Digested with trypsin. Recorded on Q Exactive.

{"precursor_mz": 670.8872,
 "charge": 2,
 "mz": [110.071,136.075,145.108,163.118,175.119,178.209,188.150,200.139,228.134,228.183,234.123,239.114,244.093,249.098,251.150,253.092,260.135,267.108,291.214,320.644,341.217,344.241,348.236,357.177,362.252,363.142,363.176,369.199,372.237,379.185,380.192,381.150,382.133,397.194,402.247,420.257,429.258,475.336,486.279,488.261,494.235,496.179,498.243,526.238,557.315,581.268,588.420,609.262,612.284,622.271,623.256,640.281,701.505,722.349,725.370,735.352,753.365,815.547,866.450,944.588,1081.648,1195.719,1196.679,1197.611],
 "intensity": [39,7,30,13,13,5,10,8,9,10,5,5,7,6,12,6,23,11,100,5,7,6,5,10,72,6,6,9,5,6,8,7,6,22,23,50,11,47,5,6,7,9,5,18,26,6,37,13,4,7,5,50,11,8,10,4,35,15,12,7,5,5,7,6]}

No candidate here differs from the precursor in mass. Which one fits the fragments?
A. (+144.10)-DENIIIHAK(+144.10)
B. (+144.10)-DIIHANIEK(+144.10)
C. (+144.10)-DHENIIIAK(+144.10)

Select C ((+144.10)-DHENIIIAK(+144.10)).

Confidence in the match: 90%
Marked peaks: y1 291.214, y2 362.252, y3 475.336, y4 588.420, y5 701.505, y6 815.547, y7 944.588, y8 1081.648, b1 260.135, b2 397.194, b3 526.238, b4 640.281, b4^2 320.644, b5 753.365, b6 866.450, y2-18 344.241, b2-18 379.185, b4-18 622.271, b4-17 623.256, b5-18 735.352, a2 369.199, a3 498.243, a4 612.284, a5 725.370, int NI-28 200.139, int NI 228.134, int HE-28 239.114, int EN 244.093, int HE-18 249.098, int HE 267.108, int NII 341.217, int ENI 357.177, int HEN-18 363.142, int HEN 381.150, int HENI 494.235, imm H 110.071, tag ion 145.108